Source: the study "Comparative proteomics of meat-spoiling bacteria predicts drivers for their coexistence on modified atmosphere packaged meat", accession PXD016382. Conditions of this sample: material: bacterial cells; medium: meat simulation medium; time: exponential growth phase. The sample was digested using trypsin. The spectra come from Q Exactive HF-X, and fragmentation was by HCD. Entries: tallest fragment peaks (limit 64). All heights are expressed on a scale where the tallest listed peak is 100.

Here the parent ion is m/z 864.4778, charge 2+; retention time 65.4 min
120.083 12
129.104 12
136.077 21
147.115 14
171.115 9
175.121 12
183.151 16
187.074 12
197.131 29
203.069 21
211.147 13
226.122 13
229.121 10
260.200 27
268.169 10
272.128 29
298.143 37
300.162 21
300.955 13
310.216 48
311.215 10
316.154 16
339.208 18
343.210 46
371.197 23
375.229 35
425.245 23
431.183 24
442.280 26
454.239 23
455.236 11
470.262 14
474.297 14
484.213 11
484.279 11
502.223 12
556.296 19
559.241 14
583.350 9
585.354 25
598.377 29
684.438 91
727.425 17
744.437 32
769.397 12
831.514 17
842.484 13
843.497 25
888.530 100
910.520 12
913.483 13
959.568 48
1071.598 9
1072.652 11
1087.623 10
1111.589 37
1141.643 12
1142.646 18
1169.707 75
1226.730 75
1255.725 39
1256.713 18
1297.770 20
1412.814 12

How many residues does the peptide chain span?
Its length is 17 residues.

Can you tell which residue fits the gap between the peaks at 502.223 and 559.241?
The two peaks differ by 57.018; this matches glycine (G), residue mass 57.021.

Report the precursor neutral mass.
Taking the proton mass 1.00728 off the m/z and then multiplying by 2 gives 1726.941 Da.

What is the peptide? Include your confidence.
- DSLN(deam)AGPLAGFPLVDLK - very strong

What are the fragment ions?
- F immonium, 120.08
- y1-H2O, 129.10
- y1, 147.12
- int. PL-CO, 183.15
- int. N(deam)A, 187.07
- b2, 203.07
- int. PL, 211.15
- int. AGP, 226.12
- int. LN(deam), 229.12
- y2, 260.20
- int. GPL, 268.17
- b3-H2O, 298.14
- int. LN(deam)A, 300.16
- int. PLV, 310.22
- b3, 316.15
- int. AGPL, 339.21
- y3, 375.23
- int. PLVD, 425.25
- b4, 431.18
- y4, 474.30
- b5-H2O, 484.21
- b5, 502.22
- b6, 559.24
- y11 2+, 585.35
- y6, 684.44
- y7, 831.51
- y8, 888.53
- y9, 959.57
- y10, 1072.65
- y11, 1169.71
- y12, 1226.73
- y13, 1297.77